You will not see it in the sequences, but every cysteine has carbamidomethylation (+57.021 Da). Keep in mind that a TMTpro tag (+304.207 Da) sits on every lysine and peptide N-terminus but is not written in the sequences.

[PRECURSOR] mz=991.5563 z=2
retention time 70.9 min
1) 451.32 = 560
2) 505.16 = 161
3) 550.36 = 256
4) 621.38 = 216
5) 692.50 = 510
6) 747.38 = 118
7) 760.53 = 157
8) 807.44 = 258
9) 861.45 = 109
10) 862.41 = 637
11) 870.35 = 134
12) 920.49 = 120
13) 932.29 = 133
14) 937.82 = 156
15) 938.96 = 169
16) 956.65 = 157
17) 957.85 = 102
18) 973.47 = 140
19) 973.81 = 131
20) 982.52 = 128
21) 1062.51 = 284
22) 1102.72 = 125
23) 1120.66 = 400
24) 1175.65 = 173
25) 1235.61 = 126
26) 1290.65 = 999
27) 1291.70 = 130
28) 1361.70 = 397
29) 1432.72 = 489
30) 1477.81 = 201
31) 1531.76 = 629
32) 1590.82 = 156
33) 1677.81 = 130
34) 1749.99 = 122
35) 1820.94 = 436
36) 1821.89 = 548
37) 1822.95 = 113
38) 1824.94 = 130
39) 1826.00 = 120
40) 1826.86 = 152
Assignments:
  1290.65 b(11)
  862.41 b(7)
  1531.76 b(14)
  451.32 y(1)
  692.50 y(4)
  1432.72 b(13)
  1120.66 y(8)
  1361.70 b(12)
  1062.51 b(9)
  807.44 y(5)
  550.36 y(2)
  621.38 y(3)
  1477.81 y(13)
  1175.65 b(10)
  1590.82 y(14)
  973.47 b(8)-H2O
  1291.70 b(11) iso1
  982.52 p-H2O++
  1235.61 y(9)
  1102.72 y(8)-H2O
  920.49 y(6)
  747.38 b(6)
Best match: SLGGGADEALDAAVK (secure, 99%)
Formula: C73[13C]14H146N18[15N]4O29; Calculated monoisotopic mass: 1981.0977 Da; Mass error: +0.2 ppm; Bonds covered: 10 of 14; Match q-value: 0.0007; Species: Streptomyces formicae; Observed mass: 1981.098 Da; Specificity: one end was not made by the enzyme; Residues whose order the peaks leave open: G3-A6, E8-A9

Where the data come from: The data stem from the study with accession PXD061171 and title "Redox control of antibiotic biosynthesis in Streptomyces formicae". Material from Streptomyces formicae was analysed. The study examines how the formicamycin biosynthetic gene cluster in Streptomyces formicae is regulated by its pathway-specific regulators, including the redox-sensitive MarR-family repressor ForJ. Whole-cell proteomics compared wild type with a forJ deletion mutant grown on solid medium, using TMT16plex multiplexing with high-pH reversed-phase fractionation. Conditions of this sample: material: whole-cell biomass; medium: SFM agar; time: 5 days growth. Proteins were proteolysed with trypsin. Peptides were fragmented with CID and the spectra were recorded on Orbitrap Eclipse. Expect fragment mass errors of up to 0.5 m/z.